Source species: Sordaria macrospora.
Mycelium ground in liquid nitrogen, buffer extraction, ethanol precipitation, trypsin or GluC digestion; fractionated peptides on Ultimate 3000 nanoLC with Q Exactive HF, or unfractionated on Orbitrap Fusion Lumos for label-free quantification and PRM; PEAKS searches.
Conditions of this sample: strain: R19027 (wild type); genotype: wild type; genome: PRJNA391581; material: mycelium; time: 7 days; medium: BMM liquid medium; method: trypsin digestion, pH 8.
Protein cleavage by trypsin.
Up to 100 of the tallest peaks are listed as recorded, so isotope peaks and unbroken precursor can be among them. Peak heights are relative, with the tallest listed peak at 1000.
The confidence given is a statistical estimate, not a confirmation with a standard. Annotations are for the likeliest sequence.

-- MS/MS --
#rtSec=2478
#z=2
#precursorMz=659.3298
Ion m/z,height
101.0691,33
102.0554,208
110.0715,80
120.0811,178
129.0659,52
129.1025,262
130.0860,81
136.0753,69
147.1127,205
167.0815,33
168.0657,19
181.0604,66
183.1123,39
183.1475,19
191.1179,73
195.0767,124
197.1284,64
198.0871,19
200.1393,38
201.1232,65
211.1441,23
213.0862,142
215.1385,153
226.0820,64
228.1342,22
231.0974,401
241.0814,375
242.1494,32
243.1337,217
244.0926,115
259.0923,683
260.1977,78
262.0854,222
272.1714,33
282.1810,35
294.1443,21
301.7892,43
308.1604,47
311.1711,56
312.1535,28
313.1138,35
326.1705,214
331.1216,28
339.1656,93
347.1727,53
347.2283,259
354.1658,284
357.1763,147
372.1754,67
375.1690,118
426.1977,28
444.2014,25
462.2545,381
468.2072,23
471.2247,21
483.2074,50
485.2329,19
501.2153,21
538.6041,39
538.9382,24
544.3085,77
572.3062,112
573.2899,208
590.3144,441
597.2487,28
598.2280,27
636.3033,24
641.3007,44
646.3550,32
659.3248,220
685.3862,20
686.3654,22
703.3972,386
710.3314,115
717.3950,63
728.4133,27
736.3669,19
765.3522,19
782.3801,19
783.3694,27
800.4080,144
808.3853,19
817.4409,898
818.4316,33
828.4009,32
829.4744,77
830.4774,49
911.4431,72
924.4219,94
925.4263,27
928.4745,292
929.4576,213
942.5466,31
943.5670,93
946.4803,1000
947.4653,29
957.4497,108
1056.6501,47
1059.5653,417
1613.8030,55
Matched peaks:
m/z 147.1127: y1+ +K
m/z 260.1977: y2+ +L
m/z 347.2283: y3+ +S
m/z 462.2545: y4+ +D
m/z 590.3144: y5+ +Q
m/z 703.3972: y6+ +L
m/z 817.4409: y7+ +N
m/z 946.4803: y8+ +E
m/z 1059.5653: y9+ +I
m/z 259.0923: b2+ +EE
m/z 372.1754: b3+ +I
m/z 501.2153: b4+ +E
m/z 129.1025: y1-H2O+
m/z 130.0860: y1-NH3+
m/z 572.3062: y5-H2O+
m/z 573.2899: y5-NH3+
m/z 685.3862: y6-H2O+
m/z 686.3654: y6-NH3+
m/z 800.4080: y7-NH3+
m/z 928.4745: y8-H2O+
m/z 929.4576: y8-NH3+
m/z 241.0814: b2-H2O+
m/z 354.1658: b3-H2O+
m/z 483.2074: b4-H2O+
m/z 597.2487: b5-H2O+
m/z 710.3314: b6-H2O+
m/z 102.0554: a1+
m/z 231.0974: a2+
m/z 659.3248: precursor++
m/z 183.1123: internal SL-H2O
m/z 200.1393: internal NL-CO
m/z 201.1232: internal SL
m/z 215.1385: internal EI-CO
m/z 226.0820: internal EN-H2O
m/z 228.1342: internal NL
m/z 242.1494: internal LQ
m/z 243.1337: internal EI
m/z 244.0926: internal EN
m/z 313.1138: internal QDS-H2O
m/z 331.1216: internal QDS
m/z 339.1656: internal IEN-H2O
m/z 357.1763: internal IEN
m/z 485.2329: internal ENLQ
m/z 101.0691: immonium Q
Candidates:
#1 EEIENLQDSLK: 99%
Mods: none | Molecular formula: C55H92N14O23 | Calculated monoisotopic mass: 1316.6460 Da | Share of listed intensity explained: 74% | Bonds covered: 9 of 10 | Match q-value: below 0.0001 | From protein: GRIP domain-containing protein (SMACR_06837, A0A8S8ZL06) | Observed mass: 1316.645 Da | Order not fixed by the main ion series: none